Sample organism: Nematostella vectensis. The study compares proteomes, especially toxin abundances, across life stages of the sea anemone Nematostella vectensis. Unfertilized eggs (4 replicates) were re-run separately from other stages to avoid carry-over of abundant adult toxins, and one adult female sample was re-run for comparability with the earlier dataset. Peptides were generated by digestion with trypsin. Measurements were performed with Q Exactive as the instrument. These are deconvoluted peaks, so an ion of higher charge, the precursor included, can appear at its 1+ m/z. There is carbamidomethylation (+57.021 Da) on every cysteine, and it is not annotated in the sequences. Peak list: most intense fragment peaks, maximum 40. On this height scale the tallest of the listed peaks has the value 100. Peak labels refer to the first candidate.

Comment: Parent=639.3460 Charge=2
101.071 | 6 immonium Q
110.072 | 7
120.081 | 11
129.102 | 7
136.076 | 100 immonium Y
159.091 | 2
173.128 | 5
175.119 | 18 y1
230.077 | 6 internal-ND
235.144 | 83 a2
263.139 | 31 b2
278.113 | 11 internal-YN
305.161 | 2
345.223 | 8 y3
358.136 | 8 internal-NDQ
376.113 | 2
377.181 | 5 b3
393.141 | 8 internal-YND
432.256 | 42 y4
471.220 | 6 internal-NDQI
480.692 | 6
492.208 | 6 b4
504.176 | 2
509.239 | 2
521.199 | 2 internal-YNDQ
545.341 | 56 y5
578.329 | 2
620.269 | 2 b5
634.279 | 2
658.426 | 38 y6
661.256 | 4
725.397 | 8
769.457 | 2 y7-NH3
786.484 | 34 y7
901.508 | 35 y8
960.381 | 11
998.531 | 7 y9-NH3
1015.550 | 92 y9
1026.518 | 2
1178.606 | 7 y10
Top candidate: VYNDQIISGLR
ID confidence: 99%
Alternative assignments: n/a
Modified residues: none
Chemical formula: C56H92N16O18
Monoisotopic mass: 1276.6776 Da
Backbone bonds with an ion: 9 of 10
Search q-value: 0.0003
From protein: Rho GDP-dissociation inhibitor 3 (NEMVEDRAFT_v1g170702, A7SHH6)
Position in protein: 118-128
Taxon: Nematostella vectensis
Measured neutral mass: 1276.677 Da